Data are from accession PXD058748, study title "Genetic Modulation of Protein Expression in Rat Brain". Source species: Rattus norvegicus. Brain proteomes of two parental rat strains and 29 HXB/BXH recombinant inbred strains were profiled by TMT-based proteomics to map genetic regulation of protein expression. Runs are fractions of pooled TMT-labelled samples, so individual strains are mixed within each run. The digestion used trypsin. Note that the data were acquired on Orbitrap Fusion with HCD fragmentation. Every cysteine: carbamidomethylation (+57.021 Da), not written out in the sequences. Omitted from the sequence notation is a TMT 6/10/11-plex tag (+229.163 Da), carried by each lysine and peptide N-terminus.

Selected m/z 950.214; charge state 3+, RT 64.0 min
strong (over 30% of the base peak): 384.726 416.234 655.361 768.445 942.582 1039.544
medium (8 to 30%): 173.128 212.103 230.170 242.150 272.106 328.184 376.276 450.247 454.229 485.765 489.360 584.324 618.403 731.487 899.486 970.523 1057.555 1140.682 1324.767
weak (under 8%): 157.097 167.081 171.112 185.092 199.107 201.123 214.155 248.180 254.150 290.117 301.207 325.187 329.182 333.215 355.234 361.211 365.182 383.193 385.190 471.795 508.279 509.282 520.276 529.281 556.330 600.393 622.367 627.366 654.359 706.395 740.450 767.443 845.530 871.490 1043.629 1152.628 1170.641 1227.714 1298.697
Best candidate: ADPAALMASLQLLPSPTPNLEIK
Match probability: 99%
Modifications: only the fixed ones
Source protein: Retinal dehydrogenase 2 (Aldh1a2, Q63639)
Position in protein: 14-36
Observed mass: 2847.620 Da
Residues whose order the peaks leave open: P3-A4
What each peak is: 376.276 = y1, 489.360 = y2, 618.403 = y3, 731.487 = y4, 845.530 = y5, 942.582 = y6, 471.795 = y6^2+, 1043.629 = y7, 1140.682 = y8, 1227.714 = y9, 1324.767 = y10, 301.207 = b1, 416.234 = b2, 584.324 = b4, 655.361 = b5, 768.445 = b6, 899.486 = b7, 970.523 = b8, 1057.555 = b9, 1170.641 = b10, 1298.697 = b11, 600.393 = y3-H2O, 1039.544 = b9-H2O, 1152.628 = b10-H2O, 556.330 = a4, 627.366 = a5, 740.450 = a6, 871.490 = a7, 157.097 = internal-PS-CO, 167.081 = internal-PS-H2O, 171.112 = internal-PT-CO, 173.128 = internal-SL-CO, 185.092 = internal-PS, 199.107 = internal-PT, 201.123 = internal-SL, 212.103 = internal-PN, 214.155 = internal-LQ-CO, 242.150 = internal-LQ, 272.106 = internal-MAS-H2O, 290.117 = internal-MAS, 325.187 = internal-PNL, 329.182 = internal-SLQ, 355.234 = internal-LQL, 383.193 = internal-PSPT, 454.229 = internal-PNLE, 230.170 = tag ion